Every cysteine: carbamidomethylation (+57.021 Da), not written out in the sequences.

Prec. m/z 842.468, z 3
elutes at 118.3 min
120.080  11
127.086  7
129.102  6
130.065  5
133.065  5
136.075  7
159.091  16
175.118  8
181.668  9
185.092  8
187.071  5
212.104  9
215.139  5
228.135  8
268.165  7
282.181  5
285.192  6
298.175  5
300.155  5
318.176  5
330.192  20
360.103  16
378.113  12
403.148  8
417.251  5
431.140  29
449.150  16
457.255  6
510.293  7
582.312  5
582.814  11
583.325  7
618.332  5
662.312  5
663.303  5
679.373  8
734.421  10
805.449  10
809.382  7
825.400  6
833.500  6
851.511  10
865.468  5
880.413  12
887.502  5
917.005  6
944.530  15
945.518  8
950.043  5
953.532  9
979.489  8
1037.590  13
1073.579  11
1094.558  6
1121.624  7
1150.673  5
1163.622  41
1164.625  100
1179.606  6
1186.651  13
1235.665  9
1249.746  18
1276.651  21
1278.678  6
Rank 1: RPQIAIATWIVPSIVAFGTDNQK
Probability correct: 90%
PTMs: none
Matched intensity: 24%
Bond coverage: 9 of 22
Species: Mycobacterium tuberculosis
Neutral mass: 2524.382 Da
Order not shown by the fragments: R1-T8, S13-I14, G18-K23
Fragment ions: 120.080 F immonium, 129.102 y1-H2O+, 159.091 W immonium, 298.175 int. PSI, 417.251 b8-H2O++, 510.293 b9-H2O++, 662.312 y6+, 809.382 y7+, 833.500 b8-H2O+, 851.511 b8+, 880.413 y8+, 979.489 y9+, 1037.590 b9+, 1150.673 b10+, 1179.606 y11+, 1249.746 b11+, 1276.651 y12+

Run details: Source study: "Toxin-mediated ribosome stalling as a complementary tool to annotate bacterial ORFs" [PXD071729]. Source organism: Mycobacterium tuberculosis H37Rv. Digestion protease: trypsin. Instrument of acquisition: Orbitrap Eclipse.